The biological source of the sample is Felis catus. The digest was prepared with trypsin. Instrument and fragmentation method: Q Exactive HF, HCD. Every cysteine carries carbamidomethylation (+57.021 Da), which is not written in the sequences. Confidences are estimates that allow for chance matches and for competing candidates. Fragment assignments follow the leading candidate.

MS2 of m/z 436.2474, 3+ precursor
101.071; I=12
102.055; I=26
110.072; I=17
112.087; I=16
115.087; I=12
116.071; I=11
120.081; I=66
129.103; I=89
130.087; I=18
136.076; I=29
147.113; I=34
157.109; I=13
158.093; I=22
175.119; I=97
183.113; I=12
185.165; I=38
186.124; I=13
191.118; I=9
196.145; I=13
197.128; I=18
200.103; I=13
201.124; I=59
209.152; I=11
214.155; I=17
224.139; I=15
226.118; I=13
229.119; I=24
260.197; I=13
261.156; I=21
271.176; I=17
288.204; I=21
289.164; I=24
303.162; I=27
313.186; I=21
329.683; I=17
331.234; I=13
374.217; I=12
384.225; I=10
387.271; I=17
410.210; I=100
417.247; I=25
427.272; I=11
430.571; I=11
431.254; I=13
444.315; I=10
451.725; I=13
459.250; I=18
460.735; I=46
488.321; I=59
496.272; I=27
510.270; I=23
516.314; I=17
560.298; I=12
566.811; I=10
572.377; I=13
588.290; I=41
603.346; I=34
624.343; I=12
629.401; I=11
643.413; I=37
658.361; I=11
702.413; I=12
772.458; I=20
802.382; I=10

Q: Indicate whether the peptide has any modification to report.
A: No reportable modification.

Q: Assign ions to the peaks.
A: y1 +R = 175.119; y2 +L = 288.204; y3 +V = 387.271; y4 +T = 488.321; y5 +D = 603.346; y6 +V = 702.413; b2++ +RR = 157.109; b4++ +YE = 303.162; b6++ +VD = 410.210; b7++ +T = 460.735; b8++ +V = 510.270; b9++ +L = 566.811; y1-NH3 = 158.093; y2-NH3 = 271.176; b3-NH3 = 459.250; b4-NH3 = 588.290; b6-NH3 = 802.382; b7-H2O++ = 451.725; parent-NH3+++ = 430.571; TV-H2O internal = 183.113; TV internal = 201.124; EV internal = 229.119; Imm-E = 102.055; Imm-R-NH3 = 112.087; Imm-Y = 136.076

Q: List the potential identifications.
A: RRYEVDTVLR (prob. 0.99)

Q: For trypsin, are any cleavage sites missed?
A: Cleavage did not occur after R1 and R2; the total is 2.

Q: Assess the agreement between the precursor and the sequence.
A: Using the theoretical m/z of 436.2457, one obtains an error of +3.8 ppm.

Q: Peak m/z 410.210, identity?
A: The peak at m/z 410.210 belongs to b6++, i.e. the first 6 residues (RRYEVD), charge 2+.

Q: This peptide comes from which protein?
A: Brevican core protein (BCAN, A0ABI7WQN2), residues 830 to 839.